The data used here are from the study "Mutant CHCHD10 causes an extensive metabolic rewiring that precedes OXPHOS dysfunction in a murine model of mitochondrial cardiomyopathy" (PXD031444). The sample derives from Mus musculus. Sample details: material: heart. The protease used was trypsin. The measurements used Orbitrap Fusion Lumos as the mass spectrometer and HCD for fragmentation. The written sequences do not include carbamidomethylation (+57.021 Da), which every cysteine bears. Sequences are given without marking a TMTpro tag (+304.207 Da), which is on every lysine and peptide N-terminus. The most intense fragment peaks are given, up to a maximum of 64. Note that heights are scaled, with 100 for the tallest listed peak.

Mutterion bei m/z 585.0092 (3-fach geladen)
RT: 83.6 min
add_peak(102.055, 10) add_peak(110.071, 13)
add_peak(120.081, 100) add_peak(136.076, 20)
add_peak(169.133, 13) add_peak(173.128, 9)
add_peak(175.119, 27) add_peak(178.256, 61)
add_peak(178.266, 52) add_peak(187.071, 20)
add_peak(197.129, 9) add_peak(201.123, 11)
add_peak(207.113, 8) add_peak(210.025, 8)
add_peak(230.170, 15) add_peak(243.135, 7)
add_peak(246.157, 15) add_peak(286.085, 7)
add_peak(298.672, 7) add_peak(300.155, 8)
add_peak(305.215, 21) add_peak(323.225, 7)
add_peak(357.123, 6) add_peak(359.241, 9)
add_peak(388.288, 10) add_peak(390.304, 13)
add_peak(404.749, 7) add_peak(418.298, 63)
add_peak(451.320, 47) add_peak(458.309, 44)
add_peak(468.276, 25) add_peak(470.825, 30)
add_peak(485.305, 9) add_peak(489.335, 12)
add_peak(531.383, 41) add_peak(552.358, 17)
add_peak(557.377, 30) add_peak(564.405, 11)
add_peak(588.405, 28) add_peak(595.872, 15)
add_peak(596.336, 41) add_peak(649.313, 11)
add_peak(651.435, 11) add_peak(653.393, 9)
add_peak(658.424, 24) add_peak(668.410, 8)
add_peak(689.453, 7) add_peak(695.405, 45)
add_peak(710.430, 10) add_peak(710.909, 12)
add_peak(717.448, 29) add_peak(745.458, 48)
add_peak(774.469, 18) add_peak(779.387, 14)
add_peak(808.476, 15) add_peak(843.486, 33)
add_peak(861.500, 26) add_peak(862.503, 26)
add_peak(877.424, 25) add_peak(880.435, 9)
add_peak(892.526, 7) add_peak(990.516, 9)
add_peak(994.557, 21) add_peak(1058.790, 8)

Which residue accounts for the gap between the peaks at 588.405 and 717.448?
The spacing comes out at 129.043. That corresponds to glutamate (E), residue mass 129.043.

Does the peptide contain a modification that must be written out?
No modification to report.

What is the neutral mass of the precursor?
M = (m/z − 1.00728) × 3 = 1752.006 Da.

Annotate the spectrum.
immonium E 102.055
immonium F 120.081
internal-TV-28 173.128
y1 175.119
internal-GE 187.071
internal-TV 201.123
y2 246.157
internal-LGE 300.155
whole tag 305.215
y3 359.241
a1 390.304
b1 418.298
y4 458.309
b2 531.383
y5 557.377
b3 588.405
y6 658.424
a4 689.453
b4 717.448
y7 745.458
b5 774.469
b6-18 843.486
b6 861.500
b6 iso1 862.503
y8 892.526

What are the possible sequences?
{"ILGEGSFSTVVLAR": 0.90}

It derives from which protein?
3-phosphoinositide-dependent protein kinase 1 (Pdpk1, Q9Z2A0), residues 90 to 103; the same sequence is also encoded elsewhere (other genes: 1).

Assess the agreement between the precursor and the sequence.
Expected m/z 585.0108; deviation -2.8 ppm.

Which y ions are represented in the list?
y1, y2, y3, y4, y5, y6, y7 and y8.

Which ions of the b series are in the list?
b1, b2, b3, b4, b5 and b6.